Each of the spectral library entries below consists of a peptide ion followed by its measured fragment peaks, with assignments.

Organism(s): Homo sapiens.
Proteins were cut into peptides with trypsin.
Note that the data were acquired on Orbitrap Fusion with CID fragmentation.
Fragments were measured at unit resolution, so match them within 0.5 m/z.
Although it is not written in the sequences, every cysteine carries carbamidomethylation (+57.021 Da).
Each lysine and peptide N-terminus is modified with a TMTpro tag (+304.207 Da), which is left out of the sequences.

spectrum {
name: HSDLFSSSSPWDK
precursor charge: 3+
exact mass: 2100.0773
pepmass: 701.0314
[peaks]
mass=425.3;height=638 = y4^2
mass=450.4;height=82
mass=451.3;height=196 = y1
mass=452.6;height=137
mass=468.9;height=129 = y5^2
mass=487.6;height=76
mass=530.9;height=95 = b7-18^2
mass=540.1;height=74 = b7^2
mass=548.4;height=72 = y2-18
mass=565.5;height=133
mass=566.4;height=263 = y2
mass=574.4;height=244 = b8-18^2
mass=583.2;height=103 = b8^2
mass=599.5;height=81 = y8^2
mass=608.9;height=452
mass=618.0;height=999 = b9-18^2
mass=627.0;height=354 = b9^2
mass=666.3;height=156 = b10-18^2
mass=668.9;height=121
mass=683.1;height=170
mass=688.1;height=86
mass=689.1;height=797
mass=690.3;height=107
mass=691.4;height=115
mass=692.2;height=88
mass=752.5;height=118 = y3
mass=768.3;height=102 = b11^2
mass=769.1;height=78
mass=777.2;height=78
mass=826.1;height=260 = b12^2
mass=848.5;height=90
mass=849.5;height=747 = y4
mass=850.5;height=285 = y4 13C
mass=936.5;height=132 = y5
mass=970.8;height=74
mass=972.8;height=91
mass=973.7;height=77
mass=1234.7;height=74 = b9-18
mass=1252.6;height=216 = b9
mass=1253.5;height=129 = b9 13C
}
Match probability: 0.99